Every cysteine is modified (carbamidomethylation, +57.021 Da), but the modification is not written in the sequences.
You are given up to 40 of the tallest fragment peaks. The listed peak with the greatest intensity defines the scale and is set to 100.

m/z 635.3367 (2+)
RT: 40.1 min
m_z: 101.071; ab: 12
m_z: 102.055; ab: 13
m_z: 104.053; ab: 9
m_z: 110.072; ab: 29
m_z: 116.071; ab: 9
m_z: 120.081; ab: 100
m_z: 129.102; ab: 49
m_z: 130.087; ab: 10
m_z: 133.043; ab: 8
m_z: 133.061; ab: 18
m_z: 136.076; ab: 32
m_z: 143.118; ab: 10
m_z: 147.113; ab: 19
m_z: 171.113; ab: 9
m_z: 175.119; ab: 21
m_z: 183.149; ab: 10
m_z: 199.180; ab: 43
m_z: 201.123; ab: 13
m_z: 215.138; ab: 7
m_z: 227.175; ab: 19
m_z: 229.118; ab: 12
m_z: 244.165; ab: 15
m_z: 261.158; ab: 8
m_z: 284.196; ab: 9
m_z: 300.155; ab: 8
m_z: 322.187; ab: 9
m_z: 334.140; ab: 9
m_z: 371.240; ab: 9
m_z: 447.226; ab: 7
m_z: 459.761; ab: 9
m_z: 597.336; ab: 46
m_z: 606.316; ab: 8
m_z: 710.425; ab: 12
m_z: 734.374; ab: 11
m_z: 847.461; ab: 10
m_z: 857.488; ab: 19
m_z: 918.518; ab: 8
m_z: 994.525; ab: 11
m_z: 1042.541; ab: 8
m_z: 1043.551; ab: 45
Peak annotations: 101.071 = a1, 110.072 = imm(H), 120.081 = imm(F), 175.119 = y1, 322.187 = y2, 606.316 = y4, 734.374 = y5, 847.461 = y6, 994.525 = y7
Assignment: QFFLQFHFR (0.90)
Monoisotopic mass: 1268.6455 Da; Matched intensity: 30%; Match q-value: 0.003; Precursor neutral mass: 1268.659 Da; Stretches of unproven order: Q1-F2, F6-H7
Likely interfering peptide: LLGEFLPEPVR (2+, m/z 635.36): 227.175 = b2, 284.196 = b3, 371.240 = y3, 597.336 = y5, 710.425 = y6, 857.488 = y7, 1043.551 = y9

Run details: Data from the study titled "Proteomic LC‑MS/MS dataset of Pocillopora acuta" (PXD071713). The sample under study is from Pocillopora acuta. Recorded for this sample: material: whole larvae (pool of 10); time: stage 4 settler. The protease used was trypsin. Tandem mass spectra were obtained on Q Exactive HF by means of HCD fragmentation.